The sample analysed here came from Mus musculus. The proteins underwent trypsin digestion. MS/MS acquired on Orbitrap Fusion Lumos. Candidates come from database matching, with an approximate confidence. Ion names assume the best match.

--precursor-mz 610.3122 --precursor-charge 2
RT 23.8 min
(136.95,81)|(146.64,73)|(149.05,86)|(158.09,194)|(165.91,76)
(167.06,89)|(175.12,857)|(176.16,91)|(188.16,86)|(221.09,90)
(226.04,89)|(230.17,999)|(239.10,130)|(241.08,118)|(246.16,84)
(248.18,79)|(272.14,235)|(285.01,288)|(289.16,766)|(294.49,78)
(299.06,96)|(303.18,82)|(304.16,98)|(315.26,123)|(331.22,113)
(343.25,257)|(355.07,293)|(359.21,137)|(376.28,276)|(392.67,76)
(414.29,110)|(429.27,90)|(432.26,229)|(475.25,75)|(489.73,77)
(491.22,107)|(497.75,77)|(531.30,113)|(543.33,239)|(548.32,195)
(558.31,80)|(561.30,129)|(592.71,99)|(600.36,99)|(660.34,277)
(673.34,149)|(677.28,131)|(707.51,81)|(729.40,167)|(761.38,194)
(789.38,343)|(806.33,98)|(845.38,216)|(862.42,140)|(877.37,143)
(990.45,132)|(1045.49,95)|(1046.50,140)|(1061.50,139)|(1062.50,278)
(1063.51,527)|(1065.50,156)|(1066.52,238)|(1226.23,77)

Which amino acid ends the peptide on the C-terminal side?
R = arginine.

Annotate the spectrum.
m/z 175.12: y1
m/z 289.16: y2
m/z 491.22: y4
m/z 677.28: y6
m/z 806.33: y7
m/z 877.37: y8
m/z 343.25: b1
m/z 414.29: b2
m/z 543.33: b3
m/z 600.36: b4
m/z 729.40: b5
m/z 158.09: y1-17
m/z 272.14: y2-17
m/z 315.26: a1
m/z 230.17: tag ion

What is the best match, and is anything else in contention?
#1 [TMT6plex]-LAEGESDNR | 99%
Likely also present: [TMT6plex]-ETAEEVSAR [z=2] - y2 246.16, y4 432.26, b3 531.30, y5 561.30, b4 660.34, y7 761.38, b5 789.38, y8 862.42